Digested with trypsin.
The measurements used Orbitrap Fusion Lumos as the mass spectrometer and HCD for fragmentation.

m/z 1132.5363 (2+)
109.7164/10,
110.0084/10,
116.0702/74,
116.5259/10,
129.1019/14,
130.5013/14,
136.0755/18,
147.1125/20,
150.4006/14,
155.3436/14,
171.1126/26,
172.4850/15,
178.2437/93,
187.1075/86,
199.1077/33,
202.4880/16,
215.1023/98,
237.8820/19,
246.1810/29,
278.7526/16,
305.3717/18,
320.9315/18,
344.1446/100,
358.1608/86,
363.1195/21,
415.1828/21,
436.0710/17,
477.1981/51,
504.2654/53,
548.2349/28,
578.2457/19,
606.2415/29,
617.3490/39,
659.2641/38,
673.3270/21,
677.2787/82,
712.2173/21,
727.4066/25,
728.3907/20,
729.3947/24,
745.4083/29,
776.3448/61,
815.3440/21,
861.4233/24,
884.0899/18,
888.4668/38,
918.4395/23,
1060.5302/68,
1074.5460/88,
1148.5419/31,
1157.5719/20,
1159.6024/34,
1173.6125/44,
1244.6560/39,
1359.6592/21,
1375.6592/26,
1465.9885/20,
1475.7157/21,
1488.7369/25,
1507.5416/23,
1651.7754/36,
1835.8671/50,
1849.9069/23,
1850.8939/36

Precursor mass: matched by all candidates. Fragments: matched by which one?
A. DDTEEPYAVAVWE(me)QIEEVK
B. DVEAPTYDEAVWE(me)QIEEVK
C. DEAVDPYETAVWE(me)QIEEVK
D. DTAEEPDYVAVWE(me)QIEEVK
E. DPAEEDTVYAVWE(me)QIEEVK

Result: B, DVEAPTYDEAVWE(me)QIEEVK.

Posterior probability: 90%
Fragment ions: {"129.1019": "y1-H2O", "136.0755": "immonium Y", "147.1125": "y1", "171.1126": "AV internal", "187.1075": "a2", "199.1077": "PT internal", "215.1023": "b2", "246.1810": "y2", "344.1446": "b3", "358.1608": "EEV internal", "415.1828": "b4", "477.1981": "PTYD internal", "504.2654": "y4", "606.2415": "PTYDE internal", "617.3490": "y5", "677.2787": "PTYDEA internal", "745.4083": "y6", "776.3448": "b7", "888.4668": "y7", "1074.5460": "y8", "1173.6125": "y9", "1244.6560": "y10", "1651.7754": "y13"}